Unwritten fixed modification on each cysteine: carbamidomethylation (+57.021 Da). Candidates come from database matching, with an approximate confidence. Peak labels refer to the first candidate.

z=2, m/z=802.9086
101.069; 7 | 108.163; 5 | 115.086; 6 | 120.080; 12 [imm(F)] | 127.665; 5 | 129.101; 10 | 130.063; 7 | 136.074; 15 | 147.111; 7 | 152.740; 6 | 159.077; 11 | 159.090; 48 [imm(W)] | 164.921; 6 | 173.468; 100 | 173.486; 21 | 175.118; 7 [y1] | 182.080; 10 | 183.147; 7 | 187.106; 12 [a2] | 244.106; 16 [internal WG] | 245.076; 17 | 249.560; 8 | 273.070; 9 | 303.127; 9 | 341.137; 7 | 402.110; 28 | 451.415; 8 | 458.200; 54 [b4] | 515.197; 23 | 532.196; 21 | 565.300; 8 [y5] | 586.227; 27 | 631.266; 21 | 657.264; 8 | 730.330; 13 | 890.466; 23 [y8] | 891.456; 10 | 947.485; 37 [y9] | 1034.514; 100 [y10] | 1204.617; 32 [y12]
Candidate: DVWGISGPIDAAFTR
Est. probability: 0.99
Matched intensity: 45%
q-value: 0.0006
Order not fixed by the main ion series: D1-W3, P8-D10, A11-T14

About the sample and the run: Sample from Labeo rohita. The sample: material: intestine tissue; treatment: vehicle (PBS injection); time: 48 hours post infection. The digestion used trypsin. MS instrument: Orbitrap Fusion | fragmentation: HCD.